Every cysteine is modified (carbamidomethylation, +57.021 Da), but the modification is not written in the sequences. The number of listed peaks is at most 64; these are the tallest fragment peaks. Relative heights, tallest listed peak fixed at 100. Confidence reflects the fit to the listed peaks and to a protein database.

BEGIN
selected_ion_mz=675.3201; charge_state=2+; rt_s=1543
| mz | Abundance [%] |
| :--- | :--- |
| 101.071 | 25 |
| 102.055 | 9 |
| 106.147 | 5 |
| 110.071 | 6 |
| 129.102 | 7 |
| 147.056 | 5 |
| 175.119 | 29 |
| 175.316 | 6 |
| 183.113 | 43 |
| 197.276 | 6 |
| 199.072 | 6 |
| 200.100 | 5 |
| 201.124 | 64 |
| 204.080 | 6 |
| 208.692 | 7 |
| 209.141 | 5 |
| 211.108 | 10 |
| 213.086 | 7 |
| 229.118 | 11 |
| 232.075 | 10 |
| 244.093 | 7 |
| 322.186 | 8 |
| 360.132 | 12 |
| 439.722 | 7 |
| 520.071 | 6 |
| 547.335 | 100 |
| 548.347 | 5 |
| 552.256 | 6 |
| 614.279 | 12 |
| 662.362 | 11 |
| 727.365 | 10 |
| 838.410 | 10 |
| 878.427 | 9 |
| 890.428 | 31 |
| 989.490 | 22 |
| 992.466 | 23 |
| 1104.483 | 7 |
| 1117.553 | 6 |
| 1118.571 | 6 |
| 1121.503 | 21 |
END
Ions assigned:
| m/z | ion |
|---|---|
| 175.119 | y1 +R |
| 322.186 | y2 +F |
| 547.335 | y4 +PK |
| 662.362 | y5 +D |
| 878.427 | y7 +SE |
| 439.722 | y7²⁺ |
| 992.466 | y8 +N |
| 229.118 | b2 +EV |
| 1104.483 | y9-NH3 |
| 552.256 | y9-H2O²⁺ |
| 211.108 | b2-H2O |
| 102.055 | a1 |
| 201.124 | a2 |
| 213.086 | int(DP) |
| 244.093 | int(EN) |
Candidate: EVENSEDPKFR
Match probability: 99%
Molecular formula: C57H88N16O22
Mass error: -0.2 ppm
Bonds covered: 7 of 10
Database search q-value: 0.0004
Taxon: Homo sapiens
Precursor neutral mass: 1348.626 Da

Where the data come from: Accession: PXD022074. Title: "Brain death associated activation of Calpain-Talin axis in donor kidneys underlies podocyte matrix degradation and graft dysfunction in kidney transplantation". The sample material stems from Homo sapiens. Sample conditions: run type: fraction series; material: kidney cortex biopsy, pooled; fraction: gel slice 06. Peptides were produced with trypsin as the protease. Mass spectrometer used: Q Exactive HF.